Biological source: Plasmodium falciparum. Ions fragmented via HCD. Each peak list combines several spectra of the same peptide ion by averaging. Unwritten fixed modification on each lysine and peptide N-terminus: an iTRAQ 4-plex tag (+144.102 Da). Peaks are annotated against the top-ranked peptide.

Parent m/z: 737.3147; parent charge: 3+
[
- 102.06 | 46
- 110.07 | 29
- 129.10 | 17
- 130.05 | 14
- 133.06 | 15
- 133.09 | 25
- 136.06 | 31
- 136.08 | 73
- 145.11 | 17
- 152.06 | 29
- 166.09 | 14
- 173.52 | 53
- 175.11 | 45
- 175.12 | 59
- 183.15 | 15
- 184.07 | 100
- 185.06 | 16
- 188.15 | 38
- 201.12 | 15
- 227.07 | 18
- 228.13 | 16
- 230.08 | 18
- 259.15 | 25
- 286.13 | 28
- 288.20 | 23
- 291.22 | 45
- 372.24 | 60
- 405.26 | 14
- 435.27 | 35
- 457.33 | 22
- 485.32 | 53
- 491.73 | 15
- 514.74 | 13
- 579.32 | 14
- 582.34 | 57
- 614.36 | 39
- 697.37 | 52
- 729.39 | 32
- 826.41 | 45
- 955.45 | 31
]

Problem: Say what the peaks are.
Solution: 102.06 -> immonium E, 145.11 -> whole tag, 175.12 -> y1, 259.15 -> b1, 288.20 -> y2, 372.24 -> b2, 435.27 -> y3, 457.33 -> a3, 485.32 -> b3, 582.34 -> y4, 614.36 -> b4, 697.37 -> y5, 729.39 -> b5, 826.41 -> y6, 955.45 -> y7

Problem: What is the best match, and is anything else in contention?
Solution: NLLEDDS[Phospho]DEEEDFFLR
Reliability: very high, 99%

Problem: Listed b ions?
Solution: b1, b2, b3, b4 and b5.

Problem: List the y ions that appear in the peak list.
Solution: y1, y2, y3, y4, y5, y6 and y7.